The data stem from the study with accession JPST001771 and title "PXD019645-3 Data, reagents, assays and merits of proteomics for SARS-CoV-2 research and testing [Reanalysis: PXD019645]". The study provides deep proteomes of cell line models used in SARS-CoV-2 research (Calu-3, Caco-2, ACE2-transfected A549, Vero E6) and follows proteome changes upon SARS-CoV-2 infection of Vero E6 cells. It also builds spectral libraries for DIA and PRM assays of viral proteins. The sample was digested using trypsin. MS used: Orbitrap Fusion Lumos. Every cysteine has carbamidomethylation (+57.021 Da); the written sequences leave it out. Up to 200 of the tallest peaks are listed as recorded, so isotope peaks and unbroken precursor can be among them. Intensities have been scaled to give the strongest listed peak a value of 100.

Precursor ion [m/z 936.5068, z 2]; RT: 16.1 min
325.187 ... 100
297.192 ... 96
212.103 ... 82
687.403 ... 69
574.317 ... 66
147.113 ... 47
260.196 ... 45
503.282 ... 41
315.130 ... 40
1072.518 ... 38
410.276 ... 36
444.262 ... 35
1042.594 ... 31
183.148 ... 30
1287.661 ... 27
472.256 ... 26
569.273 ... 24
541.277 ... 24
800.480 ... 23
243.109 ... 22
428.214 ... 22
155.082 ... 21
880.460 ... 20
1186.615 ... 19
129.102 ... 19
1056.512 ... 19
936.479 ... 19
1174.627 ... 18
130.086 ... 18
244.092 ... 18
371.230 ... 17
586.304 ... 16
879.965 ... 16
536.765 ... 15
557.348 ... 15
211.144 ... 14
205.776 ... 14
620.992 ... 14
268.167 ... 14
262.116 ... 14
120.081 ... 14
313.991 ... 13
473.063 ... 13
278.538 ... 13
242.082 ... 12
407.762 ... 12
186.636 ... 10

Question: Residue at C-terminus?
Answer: Lysine, K.

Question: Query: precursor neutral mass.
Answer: Subtract 1.00728 from the m/z and multiply the result by 2: 1870.999 Da.

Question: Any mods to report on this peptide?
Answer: No, none to report.

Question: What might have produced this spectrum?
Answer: LPGGLFNMNQLLANEIK (near certain)

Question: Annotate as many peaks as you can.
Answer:
120.081 imm(F)
129.102 y1-H2O
130.086 y1-NH3
147.113 y1
155.082 PG internal
183.148 a2
211.144 b2
212.103 PGG internal
243.109 NQ internal
244.092 NE internal
260.196 y2
262.116 FN internal
268.167 b3
297.192 a4
315.130 ANE internal
325.187 b4
371.230 y3-H2O
428.214 LANE internal
472.256 PGGLF internal
503.282 y4
574.317 y5
687.403 y6
800.480 y7
879.965 y16^2
880.460 y16^2 M+1
1042.594 y9
1072.518 b10
1287.661 y11

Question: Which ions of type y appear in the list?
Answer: y1, y2, y4, y5, y6, y7, y9, y11 and y16.

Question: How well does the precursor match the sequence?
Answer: Theory gives m/z 936.5060; the error is then +0.8 ppm.

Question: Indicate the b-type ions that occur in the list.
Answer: b2, b3, b4 and b10.